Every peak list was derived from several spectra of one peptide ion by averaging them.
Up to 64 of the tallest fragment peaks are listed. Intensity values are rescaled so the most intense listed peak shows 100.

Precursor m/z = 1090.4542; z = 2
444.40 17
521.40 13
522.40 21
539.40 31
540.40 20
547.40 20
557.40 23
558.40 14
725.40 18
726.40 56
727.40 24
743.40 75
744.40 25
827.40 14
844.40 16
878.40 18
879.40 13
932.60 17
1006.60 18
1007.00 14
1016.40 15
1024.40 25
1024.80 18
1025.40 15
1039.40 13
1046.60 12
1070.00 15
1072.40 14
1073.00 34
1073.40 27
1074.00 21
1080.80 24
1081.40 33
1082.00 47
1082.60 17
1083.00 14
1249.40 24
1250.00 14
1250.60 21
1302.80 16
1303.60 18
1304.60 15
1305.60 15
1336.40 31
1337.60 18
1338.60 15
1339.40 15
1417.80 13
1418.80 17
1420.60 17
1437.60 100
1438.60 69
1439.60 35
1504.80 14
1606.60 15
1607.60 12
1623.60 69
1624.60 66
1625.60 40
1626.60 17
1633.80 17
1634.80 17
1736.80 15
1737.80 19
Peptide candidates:
1. DNLTLWTSDQQDSEGGDANN | 99%
PTMs: none
Monoisotopic mass: 2178.8938 Da
Matched intensity: 60%
Identified fragments: y6+ 547.40, y9+ +DSE 878.40, y10+ +Q 1006.60, y12+ +DQ 1249.40, y13+ +S 1336.40, y14+ +T 1437.60, y15+ +W 1623.60, y16+ +L 1736.80, b4+ 444.40, b5+ +L 557.40, b6+ +W 743.40, b7+ +T 844.40, b9+ +SD 1046.60, b11+ +QQ 1302.80, b12+ +D 1417.80, b13+ +S 1504.80, b14+ +E 1633.80, y14-NH3+ 1420.60, y15-NH3+ 1606.60, b5-H2O+ 539.40, b6-H2O+ 725.40, b6-NH3+ 726.40, b7-NH3+ 827.40, precursor-H2O++ 1081.40, b6-NH3+ iso1 727.40, b6+ iso1 744.40, y9+ iso1 879.40, y13+ iso1 1337.60, y14+ iso1 1438.60, y15-NH3+ iso1 1607.60, y15+ iso1 1624.60, b14+ iso1 1634.80, y16+ iso1 1737.80

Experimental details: Sampled organism(s): Danio rerio. Fragmentation technique: CID. Fragment tolerance: 0.5 m/z.